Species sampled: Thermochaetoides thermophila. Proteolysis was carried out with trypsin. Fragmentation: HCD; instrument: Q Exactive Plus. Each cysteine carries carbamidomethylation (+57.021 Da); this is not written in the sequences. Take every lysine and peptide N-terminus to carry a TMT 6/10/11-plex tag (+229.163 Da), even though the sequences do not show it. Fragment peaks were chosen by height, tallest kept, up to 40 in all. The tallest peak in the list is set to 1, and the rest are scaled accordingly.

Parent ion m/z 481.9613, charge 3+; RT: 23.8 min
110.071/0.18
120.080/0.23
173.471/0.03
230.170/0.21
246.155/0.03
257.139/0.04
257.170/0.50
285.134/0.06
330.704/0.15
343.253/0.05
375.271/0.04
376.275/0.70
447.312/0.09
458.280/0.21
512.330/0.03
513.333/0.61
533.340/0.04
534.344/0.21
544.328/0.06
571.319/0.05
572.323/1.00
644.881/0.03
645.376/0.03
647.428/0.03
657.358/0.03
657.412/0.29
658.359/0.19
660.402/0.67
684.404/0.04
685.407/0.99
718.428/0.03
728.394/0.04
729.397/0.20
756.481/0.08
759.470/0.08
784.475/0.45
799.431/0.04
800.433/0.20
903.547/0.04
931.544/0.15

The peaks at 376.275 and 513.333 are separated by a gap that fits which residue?
The separation is 137.058, consistent with histidine (H) at residue mass 137.059.

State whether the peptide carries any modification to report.
No reportable modification.

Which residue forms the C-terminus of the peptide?
Lysine, symbol K.

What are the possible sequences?
IDNLVFHK
Estimated probability: 99%

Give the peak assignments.
110.071 immonium H | 120.080 immonium F | 230.170 whole tag | 257.139 int(FH-28) | 257.170 y2(2+) | 285.134 int(FH) | 330.704 y3(2+) | 343.253 b1 | 376.275 y1 | 458.280 b2 | 513.333 y2 | 544.328 a3 | 572.323 b3 | 657.412 a4 | 660.402 y3 | 685.407 b4 | 756.481 a5 | 759.470 y4 | 784.475 b5 | 903.547 a6 | 931.544 b6
Likely co-fragmented peptide: EAIDAALSAK/3 at m/z 482.96, with 447.312 y2 | 534.344 y3 | 647.428 y4 | 658.359 b4 | 729.397 b5 | 800.433 b6